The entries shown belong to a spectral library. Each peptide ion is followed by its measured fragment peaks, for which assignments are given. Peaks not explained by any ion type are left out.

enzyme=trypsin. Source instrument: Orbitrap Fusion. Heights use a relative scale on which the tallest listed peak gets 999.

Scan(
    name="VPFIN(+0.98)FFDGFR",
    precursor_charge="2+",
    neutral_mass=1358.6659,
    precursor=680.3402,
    peak_list={120.080: (160, "imm(F)"), 169.132: (200, "a2"), 175.118: (61, "y1"), 197.127: (197, "b2"), 217.132: (263, "internal PF-CO"), 233.164: (96, "internal FI-CO"), 245.127: (427, "internal PF"), 261.159: (26, "internal FI"), 344.196: (241, "b3"), 358.212: (145, "internal PFI"), 379.208: (316, "y3"), 429.285: (93, "a4"), 457.280: (61, "b4"), 473.240: (87, "internal PFIN(+0.98)"), 494.237: (35, "y4"), 508.743: (33, "y8^2"), 509.244: (34, "y8^2 M+1"), 572.308: (65, "b5"), 630.806: (424, "y10^2"), 631.307: (436, "y10^2 M+1"), 641.304: (136, "y5"), 788.370: (454, "y6"), 903.398: (999, "y7"), 1016.482: (480, "y8"), 1163.551: (321, "y9"), 1260.598: (61, "y10")}
)
P(correct): 0.99